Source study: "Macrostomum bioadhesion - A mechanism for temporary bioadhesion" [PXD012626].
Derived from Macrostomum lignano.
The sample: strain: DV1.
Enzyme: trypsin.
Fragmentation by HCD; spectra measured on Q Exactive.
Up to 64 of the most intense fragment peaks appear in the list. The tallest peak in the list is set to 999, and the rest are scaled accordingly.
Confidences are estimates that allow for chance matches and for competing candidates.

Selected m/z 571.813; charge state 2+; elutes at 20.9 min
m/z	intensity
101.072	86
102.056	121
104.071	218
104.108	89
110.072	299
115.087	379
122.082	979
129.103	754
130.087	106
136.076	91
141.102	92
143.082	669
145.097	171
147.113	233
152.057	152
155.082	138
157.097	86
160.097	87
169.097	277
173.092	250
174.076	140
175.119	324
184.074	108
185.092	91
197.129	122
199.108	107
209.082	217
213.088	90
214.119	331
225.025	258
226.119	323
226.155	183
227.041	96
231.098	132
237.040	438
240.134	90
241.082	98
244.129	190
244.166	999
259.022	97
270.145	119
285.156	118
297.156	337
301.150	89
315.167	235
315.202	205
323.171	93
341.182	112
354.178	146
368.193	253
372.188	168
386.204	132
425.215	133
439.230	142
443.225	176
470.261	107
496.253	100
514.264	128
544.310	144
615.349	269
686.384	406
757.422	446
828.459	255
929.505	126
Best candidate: AAATAAAASAAAPK - near certain, 99%
Modifications: none; Share of listed intensity explained: 59%; Bond coverage: 10 of 13
Peak identities: 115.087 a2; 129.103 y1-H2O; 130.087 y1-NH3; 141.102 internal AP-CO; 143.082 b2; 145.097 internal AT-CO; 147.113 y1; 155.082 internal AT-H2O; 169.097 internal AP; 173.092 internal AT; 214.119 b3; 226.119 internal AAT-H2O; 226.155 y2-H2O; 240.134 internal AAP; 244.129 internal AAT; 244.166 y2; 285.156 internal AAAA; 297.156 b4-H2O; 301.150 internal AAAS; 315.167 b4; 315.202 y3; 368.193 b5-H2O; 386.204 b5; 439.230 b6-H2O; 544.310 y6; 615.349 y7; 686.384 y8; 757.422 y9; 828.459 y10; 929.505 y11